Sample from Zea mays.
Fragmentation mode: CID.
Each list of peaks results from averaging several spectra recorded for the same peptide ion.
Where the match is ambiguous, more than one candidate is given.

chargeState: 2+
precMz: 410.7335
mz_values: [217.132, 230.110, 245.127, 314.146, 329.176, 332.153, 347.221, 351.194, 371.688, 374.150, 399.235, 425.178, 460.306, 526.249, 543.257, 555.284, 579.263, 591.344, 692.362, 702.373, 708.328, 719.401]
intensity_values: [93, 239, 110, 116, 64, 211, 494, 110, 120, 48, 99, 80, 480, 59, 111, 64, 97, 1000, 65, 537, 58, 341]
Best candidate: TQMLSLK
Estimated confidence: toss-up
Runners-up: TQMISLK [toss-up]
Fragment matches for the first candidate: {"internal ML-CO": 217.132, "b2": 230.110, "internal ML": 245.127, "internal MLS-H2O": 314.146, "internal MLS": 332.153, "y3": 347.221, "y4": 460.306, "y5": 591.344, "y6-NH3": 702.373, "y6": 719.401}